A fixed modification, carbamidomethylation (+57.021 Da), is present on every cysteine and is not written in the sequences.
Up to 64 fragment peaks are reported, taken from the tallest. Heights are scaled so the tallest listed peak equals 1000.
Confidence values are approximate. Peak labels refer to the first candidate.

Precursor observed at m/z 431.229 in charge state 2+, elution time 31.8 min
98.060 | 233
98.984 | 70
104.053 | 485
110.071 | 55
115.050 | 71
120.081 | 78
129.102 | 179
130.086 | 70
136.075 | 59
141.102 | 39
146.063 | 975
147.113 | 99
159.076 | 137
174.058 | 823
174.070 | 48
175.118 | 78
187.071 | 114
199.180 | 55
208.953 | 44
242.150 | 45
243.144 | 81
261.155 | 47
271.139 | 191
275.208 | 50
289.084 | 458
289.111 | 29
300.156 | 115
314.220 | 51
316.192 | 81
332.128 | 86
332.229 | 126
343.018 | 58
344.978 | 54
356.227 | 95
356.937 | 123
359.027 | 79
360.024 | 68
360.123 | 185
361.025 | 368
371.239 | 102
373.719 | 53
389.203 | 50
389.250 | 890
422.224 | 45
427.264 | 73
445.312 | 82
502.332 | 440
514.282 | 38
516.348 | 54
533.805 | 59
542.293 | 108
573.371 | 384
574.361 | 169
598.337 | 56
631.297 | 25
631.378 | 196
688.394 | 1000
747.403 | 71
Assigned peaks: y1 +R (175.118), y3 +LT (389.250), y4 +L (502.332), y6 +EG (688.394), b1 +[+42.0106]-M (174.058), b3 +EG (360.123), y3-18 (371.239), a1 (146.063), a3 (332.128), p-18^2+ (422.224), EG-28 internal (159.076), EG internal (187.071), EGL internal (300.156), Imm-M (104.053)
Putative IDs: {"[+42.0106]-MEGLLTR": "fair"}

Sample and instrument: Species of origin: Mus musculus. Recorded for this sample: material: tibialis anterior muscle (pooled); extract: diGly (K-ε-GG) ubiquitin remnant peptide enrichment. Protease for the digest: trypsin. Setup: Orbitrap Fusion Lumos, HCD.